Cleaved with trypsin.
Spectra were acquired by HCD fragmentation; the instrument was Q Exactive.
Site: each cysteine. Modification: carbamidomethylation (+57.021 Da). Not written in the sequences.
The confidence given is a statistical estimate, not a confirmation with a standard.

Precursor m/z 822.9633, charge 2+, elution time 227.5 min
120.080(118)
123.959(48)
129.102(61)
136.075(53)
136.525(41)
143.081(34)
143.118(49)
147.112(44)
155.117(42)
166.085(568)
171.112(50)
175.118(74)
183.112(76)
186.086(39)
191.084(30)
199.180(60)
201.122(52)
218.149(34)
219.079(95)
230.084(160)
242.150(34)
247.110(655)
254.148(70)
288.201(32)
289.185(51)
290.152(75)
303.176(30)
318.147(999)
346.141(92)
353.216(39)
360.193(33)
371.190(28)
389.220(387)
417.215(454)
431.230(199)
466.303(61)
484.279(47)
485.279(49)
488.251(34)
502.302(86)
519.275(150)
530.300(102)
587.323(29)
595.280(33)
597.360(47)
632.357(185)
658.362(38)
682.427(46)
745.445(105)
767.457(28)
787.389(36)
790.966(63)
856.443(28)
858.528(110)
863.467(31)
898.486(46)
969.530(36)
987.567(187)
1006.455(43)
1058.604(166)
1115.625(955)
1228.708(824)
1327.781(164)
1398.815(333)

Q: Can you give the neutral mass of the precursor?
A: Taking the proton mass 1.00728 off the m/z and then multiplying by 2 gives 1643.912 Da.

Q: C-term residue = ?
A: Lysine, i.e. K.

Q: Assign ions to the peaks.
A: 129.102: y1-H2O, 143.081: int. AA, 143.118: int. AV-CO, 147.112: y1, 171.112: int. AV, 183.112: b2-CH4SO, 191.084: int. M(ox)A-CO, 201.122: y2-NH3, 218.149: y2, 219.079: int. M(ox)A, 242.150: int. LGA, 247.110: b2, 254.148: b3-CH4SO, 289.185: y3, 290.152: a3, 318.147: b3, 353.216: b4-CH4SO, 371.190: int. LGAE, 389.220: a4, 417.215: b4, 431.230: int. M(ox)AVL, 466.303: b5-CH4SO, 485.279: y9-H2O++, 502.302: a5, 519.275: y5, 530.300: b5, 587.323: b6, 632.357: y6, 658.362: b7, 745.445: y7, 790.966: p-CH4SO++, 858.528: y8, 987.567: y9, 1058.604: y10, 1115.625: y11, 1228.708: y12, 1327.781: y13, 1398.815: y14

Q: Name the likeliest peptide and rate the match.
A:
1) VM(ox)AVLGAELILTEAAK: 99%

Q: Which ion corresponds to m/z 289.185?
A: The peak at m/z 289.185 comes from y3, that is, the last 3 residues (AAK), charge 1+.

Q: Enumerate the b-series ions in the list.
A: b2, b3, b4, b5, b6 and b7.

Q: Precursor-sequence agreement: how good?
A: m/z calculated: 822.9657. Resulting error: -2.9 ppm.

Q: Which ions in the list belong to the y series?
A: y1, y2, y3, y5, y6, y7, y8, y9, y10, y11, y12, y13 and y14.